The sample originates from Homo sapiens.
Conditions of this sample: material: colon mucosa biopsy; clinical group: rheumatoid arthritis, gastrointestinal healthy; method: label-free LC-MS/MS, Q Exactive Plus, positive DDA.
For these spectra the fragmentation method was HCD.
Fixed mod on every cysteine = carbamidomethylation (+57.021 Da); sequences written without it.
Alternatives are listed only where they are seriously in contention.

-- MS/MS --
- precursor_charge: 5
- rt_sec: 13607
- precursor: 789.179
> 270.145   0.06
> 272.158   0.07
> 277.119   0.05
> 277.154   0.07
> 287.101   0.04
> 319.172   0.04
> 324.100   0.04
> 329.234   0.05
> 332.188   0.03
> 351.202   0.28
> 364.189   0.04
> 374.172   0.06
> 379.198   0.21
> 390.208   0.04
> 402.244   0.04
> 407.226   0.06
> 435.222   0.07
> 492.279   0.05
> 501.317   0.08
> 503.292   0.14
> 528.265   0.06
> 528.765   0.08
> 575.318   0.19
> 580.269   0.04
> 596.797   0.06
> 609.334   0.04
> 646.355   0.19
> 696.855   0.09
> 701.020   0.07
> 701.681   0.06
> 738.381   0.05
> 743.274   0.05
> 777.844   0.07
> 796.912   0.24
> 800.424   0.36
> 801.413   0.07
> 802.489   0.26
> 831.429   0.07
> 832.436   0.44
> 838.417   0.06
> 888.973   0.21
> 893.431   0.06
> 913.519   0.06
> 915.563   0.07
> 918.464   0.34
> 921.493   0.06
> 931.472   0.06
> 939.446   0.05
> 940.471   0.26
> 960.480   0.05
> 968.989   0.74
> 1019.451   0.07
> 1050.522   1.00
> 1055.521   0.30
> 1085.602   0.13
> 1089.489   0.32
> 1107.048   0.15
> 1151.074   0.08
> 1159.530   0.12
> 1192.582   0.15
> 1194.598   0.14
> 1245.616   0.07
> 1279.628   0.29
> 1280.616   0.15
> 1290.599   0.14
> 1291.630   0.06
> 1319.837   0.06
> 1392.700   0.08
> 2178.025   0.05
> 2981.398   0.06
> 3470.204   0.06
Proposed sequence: SLYLSTHNGNM[Oxidation]YTSSLYGCLASLLSHHSAQELAGSR (confidence 90%)
Modified residues: oxidation on M11; Calculated monoisotopic mass: 3940.8472 Da; Explained intensity: 36%; Bond coverage: 14 of 35; Source protein: Hydroxymethylglutaryl-CoA synthase, mitochondrial (HMGCS2, P54868); Taxon: Homo sapiens; Observed mass: 3940.859 Da
Peak labels: 319.172 -> y3, 390.208 -> y4, 503.292 -> y5, 831.429 -> y8, 918.464 -> y9, 1055.521 -> y10, 528.265 -> y10(2+), 1192.582 -> y11, 596.797 -> y11(2+), 1279.628 -> y12, 1392.700 -> y13, 696.855 -> y13(2+), 796.912 -> y15(2+), 832.436 -> y16(2+), 888.973 -> y17(2+), 968.989 -> y18(2+), 364.189 -> b3, 960.480 -> y18-NH3(2+), 272.158 -> LAS internal